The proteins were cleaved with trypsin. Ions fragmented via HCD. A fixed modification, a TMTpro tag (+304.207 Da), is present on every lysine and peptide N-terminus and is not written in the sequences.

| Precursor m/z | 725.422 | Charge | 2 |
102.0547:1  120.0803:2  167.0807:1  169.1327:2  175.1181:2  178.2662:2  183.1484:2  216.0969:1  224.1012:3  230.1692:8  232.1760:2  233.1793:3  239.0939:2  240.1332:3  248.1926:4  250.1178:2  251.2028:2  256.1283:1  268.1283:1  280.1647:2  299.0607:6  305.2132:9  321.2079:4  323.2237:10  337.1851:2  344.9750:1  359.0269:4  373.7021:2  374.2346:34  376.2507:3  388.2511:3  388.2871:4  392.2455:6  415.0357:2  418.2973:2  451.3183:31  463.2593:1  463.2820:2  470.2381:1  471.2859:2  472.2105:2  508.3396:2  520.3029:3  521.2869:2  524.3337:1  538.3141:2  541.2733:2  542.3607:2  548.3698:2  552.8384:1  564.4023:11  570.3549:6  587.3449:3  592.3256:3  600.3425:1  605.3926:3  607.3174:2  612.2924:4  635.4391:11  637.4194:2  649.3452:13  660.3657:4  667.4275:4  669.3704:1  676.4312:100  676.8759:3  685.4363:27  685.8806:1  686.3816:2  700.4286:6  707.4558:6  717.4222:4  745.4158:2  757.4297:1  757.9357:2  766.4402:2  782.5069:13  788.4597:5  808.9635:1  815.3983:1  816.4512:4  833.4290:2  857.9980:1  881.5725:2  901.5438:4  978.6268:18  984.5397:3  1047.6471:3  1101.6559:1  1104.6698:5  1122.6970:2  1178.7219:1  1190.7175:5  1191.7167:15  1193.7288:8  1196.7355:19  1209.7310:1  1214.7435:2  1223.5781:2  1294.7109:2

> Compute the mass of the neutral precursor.
Using (m/z − 1.00728) × 2, the mass is 1448.829 Da.

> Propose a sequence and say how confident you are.
S(+79.97)PVFALK - confident, 99%

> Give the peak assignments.
y1 +K: 451.3183
y2 +L: 564.4023
y3 +A: 635.4391
y4 +F: 782.5069
y5 +V: 881.5725
y6 +P: 978.6268
b1 +S(+79.97): 472.2105
b4 +PVF: 815.3983
b2-98: 471.2859
b3-98: 570.3549
b4-98: 717.4222
b5-98: 788.4597
b6-98: 901.5438
a2: 541.2733
parent-98^2: 676.4312
Imm-F: 120.0803
intact tag: 305.2132